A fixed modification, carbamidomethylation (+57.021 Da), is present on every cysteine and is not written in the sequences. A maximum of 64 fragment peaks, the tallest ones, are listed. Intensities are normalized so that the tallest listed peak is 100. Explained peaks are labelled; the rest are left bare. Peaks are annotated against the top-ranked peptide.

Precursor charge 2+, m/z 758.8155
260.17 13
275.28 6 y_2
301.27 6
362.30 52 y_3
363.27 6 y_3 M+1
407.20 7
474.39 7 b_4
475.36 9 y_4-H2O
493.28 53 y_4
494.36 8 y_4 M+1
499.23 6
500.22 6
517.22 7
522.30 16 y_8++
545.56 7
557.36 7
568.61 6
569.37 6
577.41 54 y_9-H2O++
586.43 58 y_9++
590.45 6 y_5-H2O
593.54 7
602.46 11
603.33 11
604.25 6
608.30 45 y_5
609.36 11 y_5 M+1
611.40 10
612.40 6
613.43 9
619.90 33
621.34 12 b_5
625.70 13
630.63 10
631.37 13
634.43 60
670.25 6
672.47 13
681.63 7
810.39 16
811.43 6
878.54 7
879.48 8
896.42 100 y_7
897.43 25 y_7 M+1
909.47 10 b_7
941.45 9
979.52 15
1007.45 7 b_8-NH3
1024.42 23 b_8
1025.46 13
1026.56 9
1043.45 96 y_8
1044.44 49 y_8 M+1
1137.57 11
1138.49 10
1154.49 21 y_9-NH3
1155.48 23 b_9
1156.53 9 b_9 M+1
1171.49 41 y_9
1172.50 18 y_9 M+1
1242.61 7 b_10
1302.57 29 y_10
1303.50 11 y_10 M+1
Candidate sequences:
* TLMQM(ox)CQDMSQK - 0.99
Calculated mass: 1515.6190 Da | Precursor error: -1.7 ppm | Intensity explained: 67% | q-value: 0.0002 | Species: Bdellovibrio bacteriovorus | Observed mass: 1515.616 Da | Order taken from the database: T1-L2, C6-Q7, Q11-K12

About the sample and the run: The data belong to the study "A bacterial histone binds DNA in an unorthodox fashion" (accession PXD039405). Sample details: organism: Bdellovibrio bacteriovorus; material: cells; extract: sucrose gradient top fraction (soluble cytosolic proteins); method: LTQ Orbitrap Velos, CID, 120 min stepped gradient. Proteins were proteolysed with trypsin. Fragmentation was carried out by CID. Fragment masses are of low resolution, good to about 0.5 m/z.